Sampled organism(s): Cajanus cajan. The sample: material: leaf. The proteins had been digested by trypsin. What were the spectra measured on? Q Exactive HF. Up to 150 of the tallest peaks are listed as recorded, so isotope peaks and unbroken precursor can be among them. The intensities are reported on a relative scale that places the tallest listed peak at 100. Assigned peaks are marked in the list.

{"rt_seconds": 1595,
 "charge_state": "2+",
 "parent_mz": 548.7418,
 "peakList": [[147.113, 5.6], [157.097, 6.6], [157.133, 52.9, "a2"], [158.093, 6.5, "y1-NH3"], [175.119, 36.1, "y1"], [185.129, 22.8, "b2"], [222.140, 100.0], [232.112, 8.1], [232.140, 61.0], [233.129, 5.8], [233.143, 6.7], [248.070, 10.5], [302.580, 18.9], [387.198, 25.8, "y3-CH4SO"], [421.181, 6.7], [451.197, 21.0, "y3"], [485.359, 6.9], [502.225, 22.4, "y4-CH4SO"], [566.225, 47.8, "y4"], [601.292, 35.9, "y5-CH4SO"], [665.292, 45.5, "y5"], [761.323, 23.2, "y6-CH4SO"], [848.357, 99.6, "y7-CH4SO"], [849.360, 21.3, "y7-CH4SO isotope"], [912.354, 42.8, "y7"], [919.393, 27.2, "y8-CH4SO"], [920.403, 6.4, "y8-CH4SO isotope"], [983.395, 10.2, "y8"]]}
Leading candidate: LASC[Carbamidomethyl]VDM[Oxidation]ER - 0.99
Mass error: +0.2 ppm
Explained intensity: 70%
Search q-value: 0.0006
Protein: phosphoribosylformylglycinamidine synthase (KK1_045178, A0A151QUH5)
Residues: 1039-1047
Precursor neutral mass: 1095.469 Da
Order taken from the database: S3-C4, M7-E8